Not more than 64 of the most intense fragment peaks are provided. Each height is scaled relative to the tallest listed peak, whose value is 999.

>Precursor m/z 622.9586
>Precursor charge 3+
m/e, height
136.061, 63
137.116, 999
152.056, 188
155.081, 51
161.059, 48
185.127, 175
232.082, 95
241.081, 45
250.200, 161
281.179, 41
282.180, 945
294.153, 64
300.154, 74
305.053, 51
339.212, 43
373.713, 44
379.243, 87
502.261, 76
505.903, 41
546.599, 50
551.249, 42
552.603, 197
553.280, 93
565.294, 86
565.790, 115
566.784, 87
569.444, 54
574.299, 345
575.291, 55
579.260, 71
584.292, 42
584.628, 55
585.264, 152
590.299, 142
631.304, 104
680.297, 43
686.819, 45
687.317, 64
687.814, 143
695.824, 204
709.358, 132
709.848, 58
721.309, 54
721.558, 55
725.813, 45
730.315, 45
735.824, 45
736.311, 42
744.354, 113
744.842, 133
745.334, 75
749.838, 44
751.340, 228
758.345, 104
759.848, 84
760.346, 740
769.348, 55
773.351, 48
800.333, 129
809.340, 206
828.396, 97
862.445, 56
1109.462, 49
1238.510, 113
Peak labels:
185.13 → y1
250.20 → b2
282.18 → y2
373.71 → y7-H3PO4^2+
379.24 → b3
502.26 → y10-H3PO4^2+
551.25 → y10^2+
566.78 → y11-H3PO4^2+
585.26 → y15^3+
590.30 → parent-H3PO4^3+
631.30 → y12-H3PO4^2+
680.30 → y12^2+
695.82 → y13-H3PO4^2+
709.85 → b13^2+
736.31 → y13-NH3^2+
744.35 → b14-H3PO4^2+
744.84 → b14-H3PO4^2+ M+1
745.33 → b14-H3PO4^2+ M+2
760.35 → y14-H3PO4^2+
773.35 → y6
800.33 → y14-H2O^2+
809.34 → y14^2+
828.40 → y15-H3PO4^2+
Peptide candidates:
#1 IK[+8.0142]EEEEGAEASAR[+10.0083]S[+79.9663]PR[+10.0083] - 0.95
Elemental formula: C53[13C]18H120N13[15N]10O32P; Bond coverage: 9 of 15; Source protein: Progesterone receptor (PGR, P06401); Location: 387-402; Taxon: Homo sapiens; Precursor neutral mass: 1865.854 Da; Order not fixed by the main ion series: G7-A10, S11-R13

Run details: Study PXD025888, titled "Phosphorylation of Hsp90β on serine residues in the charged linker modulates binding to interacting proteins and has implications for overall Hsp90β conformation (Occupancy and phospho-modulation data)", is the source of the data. Taxon: Homo sapiens. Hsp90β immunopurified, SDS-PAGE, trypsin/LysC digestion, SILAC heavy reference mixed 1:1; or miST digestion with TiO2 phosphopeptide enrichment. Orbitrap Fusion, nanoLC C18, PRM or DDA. Spectra were acquired on Orbitrap Fusion.